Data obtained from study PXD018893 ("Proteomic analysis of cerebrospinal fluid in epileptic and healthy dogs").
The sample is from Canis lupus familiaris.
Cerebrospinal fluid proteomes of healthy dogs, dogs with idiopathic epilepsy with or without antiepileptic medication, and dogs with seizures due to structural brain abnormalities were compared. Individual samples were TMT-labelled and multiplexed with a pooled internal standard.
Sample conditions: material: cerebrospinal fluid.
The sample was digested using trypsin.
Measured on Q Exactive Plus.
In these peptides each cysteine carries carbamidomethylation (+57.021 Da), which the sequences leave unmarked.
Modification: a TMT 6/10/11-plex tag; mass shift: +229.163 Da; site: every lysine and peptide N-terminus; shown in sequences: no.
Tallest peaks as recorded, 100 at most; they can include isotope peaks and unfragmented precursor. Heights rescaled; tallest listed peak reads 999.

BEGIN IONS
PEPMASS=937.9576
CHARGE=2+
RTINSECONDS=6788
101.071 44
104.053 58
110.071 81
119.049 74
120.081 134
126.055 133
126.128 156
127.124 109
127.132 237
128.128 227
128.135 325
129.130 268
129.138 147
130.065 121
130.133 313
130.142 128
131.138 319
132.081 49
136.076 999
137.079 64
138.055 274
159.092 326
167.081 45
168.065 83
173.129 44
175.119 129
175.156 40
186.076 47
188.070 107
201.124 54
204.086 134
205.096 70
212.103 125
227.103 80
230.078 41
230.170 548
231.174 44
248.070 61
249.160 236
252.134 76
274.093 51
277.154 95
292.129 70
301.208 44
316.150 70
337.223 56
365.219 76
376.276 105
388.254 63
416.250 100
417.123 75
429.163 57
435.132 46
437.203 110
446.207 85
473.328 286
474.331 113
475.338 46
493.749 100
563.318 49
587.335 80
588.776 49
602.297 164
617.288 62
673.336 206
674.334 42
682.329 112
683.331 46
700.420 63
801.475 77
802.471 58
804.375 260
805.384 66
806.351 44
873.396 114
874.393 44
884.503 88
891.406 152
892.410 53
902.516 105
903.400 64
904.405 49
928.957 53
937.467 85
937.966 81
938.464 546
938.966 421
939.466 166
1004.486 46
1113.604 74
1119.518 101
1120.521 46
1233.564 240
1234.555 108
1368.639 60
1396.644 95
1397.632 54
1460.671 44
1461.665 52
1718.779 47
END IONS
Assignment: GEADAMSLDGGYLYIA - low; alternatively GEADAMSLDGGYIYIA - low
Precursor neutral mass: 1873.901 Da
Peaks accounted for (best match): 136.076 -> imm Y; 230.170 -> tag ion; 128.135 -> reporter ion; 131.138 -> reporter ion; 130.133 -> reporter ion; 129.130 -> reporter ion; 804.375 -> b6; 1233.564 -> b11; 127.132 -> reporter ion; 128.128 -> reporter ion; 673.336 -> b5; 602.297 -> b4; 126.128 -> reporter ion; 891.406 -> b7; 129.138 -> reporter ion; 130.142 -> reporter ion; 873.396 -> b7-18; 127.124 -> reporter ion; 1119.518 -> b9; 316.150 -> internal SLD; 805.384 -> b6 M+1; 137.079 -> imm Y M+1; 104.053 -> imm M; 928.957 -> precursor-18^2+; 892.410 -> b7 M+1; 1004.486 -> b8; 1120.521 -> b9 M+1; 231.174 -> tag ion M+1; 874.393 -> b7-18 M+1; 674.334 -> b5 M+1; 230.078 -> internal DGG